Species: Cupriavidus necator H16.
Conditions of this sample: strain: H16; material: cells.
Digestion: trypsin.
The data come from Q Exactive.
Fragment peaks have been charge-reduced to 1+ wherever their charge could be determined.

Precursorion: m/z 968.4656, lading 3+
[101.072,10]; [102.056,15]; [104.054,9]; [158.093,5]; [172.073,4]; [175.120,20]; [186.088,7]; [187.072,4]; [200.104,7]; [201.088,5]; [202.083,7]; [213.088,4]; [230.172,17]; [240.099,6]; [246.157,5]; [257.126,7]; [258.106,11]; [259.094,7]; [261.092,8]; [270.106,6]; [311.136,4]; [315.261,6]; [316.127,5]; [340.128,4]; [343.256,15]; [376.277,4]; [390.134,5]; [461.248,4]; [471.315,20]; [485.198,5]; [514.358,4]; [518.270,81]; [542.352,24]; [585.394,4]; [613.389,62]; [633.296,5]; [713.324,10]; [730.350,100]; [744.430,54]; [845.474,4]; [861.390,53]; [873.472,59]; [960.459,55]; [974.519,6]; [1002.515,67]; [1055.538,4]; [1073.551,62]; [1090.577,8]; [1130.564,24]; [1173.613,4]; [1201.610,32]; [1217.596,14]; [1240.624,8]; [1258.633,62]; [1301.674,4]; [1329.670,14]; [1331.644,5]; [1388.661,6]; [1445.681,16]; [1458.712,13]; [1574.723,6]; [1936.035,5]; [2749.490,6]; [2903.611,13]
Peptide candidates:
- (+229.16)-LQAAMEEAQGAEGGNSGIVMPDGSQAR | 99%
Modified residues: a TMT 6/10/11-plex tag on the N-terminus | Molecular formula: C115[13C]4H196N35[15N]O44S2 | Cleavages seen: 24 of 26 | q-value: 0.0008 | From protein: Protein-export protein SecB (secB, Q0KET5) | Protein positions: 145-171 | Observed mass: 2902.375 Da
Labelled peaks: 175.120 -> y1; 246.157 -> y2; 461.248 -> y4; 518.270 -> y5; 633.296 -> y6; 730.350 -> y7; 861.390 -> y8; 960.459 -> y9; 1130.564 -> y11; 1217.596 -> y12; 1331.644 -> y13; 1388.661 -> y14; 1445.681 -> y15; 1574.723 -> y16; 343.256 -> b1; 471.315 -> b2; 542.352 -> b3; 613.389 -> b4; 744.430 -> b5; 873.472 -> b6; 1002.515 -> b7; 1073.551 -> b8; 1201.610 -> b9; 1258.633 -> b10; 1329.670 -> b11; 1458.712 -> b12; 158.093 -> y1-NH3; 713.324 -> y7-NH3; 1055.538 -> b8-H2O; 1240.624 -> b10-H2O; 315.261 -> a1; 514.358 -> a3; 585.394 -> a4; 845.474 -> a6; 974.519 -> a7; 1173.613 -> a9; 1301.674 -> a11; 172.073 -> int(GN); 186.088 -> int(QG); 187.072 -> int(EG); 200.104 -> int(QA); 201.088 -> int(EA); 202.083 -> int(NS); 213.088 -> int(PD); 257.126 -> int(AQG); 259.094 -> int(EE); 261.092 -> int(ME); 316.127 -> int(GGNS); 390.134 -> int(MEE); 485.198 -> int(PDGSQ); 101.072 -> imm Q; 102.056 -> imm E; 104.054 -> imm M; 230.172 -> whole tag